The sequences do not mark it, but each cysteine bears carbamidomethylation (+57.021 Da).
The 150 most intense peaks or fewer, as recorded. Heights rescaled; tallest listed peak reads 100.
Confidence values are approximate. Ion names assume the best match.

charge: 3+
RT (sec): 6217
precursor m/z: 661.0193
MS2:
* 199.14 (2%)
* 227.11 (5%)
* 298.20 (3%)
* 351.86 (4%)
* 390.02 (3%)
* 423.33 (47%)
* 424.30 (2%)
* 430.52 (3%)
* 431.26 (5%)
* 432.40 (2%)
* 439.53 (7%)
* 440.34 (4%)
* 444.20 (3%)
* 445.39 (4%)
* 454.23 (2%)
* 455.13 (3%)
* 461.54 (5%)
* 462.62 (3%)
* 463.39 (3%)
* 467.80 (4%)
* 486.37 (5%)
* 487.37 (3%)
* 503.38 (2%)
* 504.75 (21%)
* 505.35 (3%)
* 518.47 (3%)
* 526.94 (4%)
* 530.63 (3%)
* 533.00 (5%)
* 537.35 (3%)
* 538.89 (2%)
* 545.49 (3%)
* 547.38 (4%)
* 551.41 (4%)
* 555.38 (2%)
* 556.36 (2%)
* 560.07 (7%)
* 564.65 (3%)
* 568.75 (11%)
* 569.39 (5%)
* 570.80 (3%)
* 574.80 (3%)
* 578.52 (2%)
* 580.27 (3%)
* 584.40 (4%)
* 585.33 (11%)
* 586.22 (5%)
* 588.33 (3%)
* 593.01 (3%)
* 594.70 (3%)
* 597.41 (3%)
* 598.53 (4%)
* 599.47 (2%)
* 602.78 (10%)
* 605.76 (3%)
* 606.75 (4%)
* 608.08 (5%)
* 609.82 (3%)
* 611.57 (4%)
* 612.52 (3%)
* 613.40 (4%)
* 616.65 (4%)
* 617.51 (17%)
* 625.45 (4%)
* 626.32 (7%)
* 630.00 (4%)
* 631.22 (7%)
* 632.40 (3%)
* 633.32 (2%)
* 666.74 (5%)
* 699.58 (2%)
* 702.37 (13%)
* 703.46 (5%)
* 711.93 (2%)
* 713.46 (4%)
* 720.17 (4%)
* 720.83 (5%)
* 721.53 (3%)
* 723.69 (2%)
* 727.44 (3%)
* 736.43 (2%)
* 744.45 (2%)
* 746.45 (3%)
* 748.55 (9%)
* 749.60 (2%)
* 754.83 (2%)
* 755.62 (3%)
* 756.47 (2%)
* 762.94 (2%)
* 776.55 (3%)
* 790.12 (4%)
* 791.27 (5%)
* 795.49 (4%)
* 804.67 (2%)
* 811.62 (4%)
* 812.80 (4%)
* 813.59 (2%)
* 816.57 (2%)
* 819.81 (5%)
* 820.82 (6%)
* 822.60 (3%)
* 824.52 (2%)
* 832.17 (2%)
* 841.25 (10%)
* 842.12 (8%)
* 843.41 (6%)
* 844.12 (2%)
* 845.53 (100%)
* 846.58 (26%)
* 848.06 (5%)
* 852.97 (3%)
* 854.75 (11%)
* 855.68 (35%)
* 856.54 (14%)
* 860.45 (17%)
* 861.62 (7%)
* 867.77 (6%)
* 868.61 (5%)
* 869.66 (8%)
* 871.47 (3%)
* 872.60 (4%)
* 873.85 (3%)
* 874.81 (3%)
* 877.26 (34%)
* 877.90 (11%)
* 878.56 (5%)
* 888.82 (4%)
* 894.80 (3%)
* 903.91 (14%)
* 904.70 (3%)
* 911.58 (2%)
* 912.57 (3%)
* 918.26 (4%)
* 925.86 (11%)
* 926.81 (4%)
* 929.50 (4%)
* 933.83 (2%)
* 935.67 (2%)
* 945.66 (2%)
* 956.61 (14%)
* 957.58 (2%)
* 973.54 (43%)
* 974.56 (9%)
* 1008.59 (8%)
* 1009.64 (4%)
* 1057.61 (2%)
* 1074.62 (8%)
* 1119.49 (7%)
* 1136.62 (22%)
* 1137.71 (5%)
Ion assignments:
423.33	y7(2+)
486.37	y4
504.75	y8(2+)
568.75	b9(2+)
584.40	b5
617.51	b10(2+)
713.46	b6
748.55	y6 or b12(2+)
845.53	y7
846.58	y7 iso1
860.45	b7
877.26	y14(2+)
973.54	b8
974.56	b8 iso1
1008.59	y8
1009.64	y8 iso1
1136.62	b9
1137.71	b9 iso1
Proposed sequence: NNLEIEFLYPVYPEIK
Confidence: probable, 90%
Monoisotopic mass: 1980.0244 Da | Precursor mass error: +5.9 ppm | Matched intensity: 39% | From protein: Trigger factor (tig, Q601G9) | Protein positions: 103-118 | Residues whose order the peaks leave open: L3-I5, V11-Y12, P13-K16

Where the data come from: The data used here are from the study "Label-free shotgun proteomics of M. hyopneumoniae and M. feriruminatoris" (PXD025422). Organisms in this study: Mesomycoplasma hyopneumoniae 232 and Mycoplasma feriruminatoris. Whole-proteome label-free shotgun comparison of a slow-growing mycoplasma (M. hyopneumoniae) and a fast-growing one (M. feriruminatoris) to study proteome features linked to growth rate. Cells of each species were grown in their own medium, lysed with urea or SDS buffer, with two biological replicates per condition and species. Sample conditions: strain: 232; material: cells; medium: Hayflick medium without glucose with 0.5% sodium pyruvate; time: 48 h growth. The digestion used trypsin. Fragmentation was carried out by CID, with LTQ Orbitrap Velos as the instrument. Fragments were measured at unit resolution, so match them within 0.5 m/z.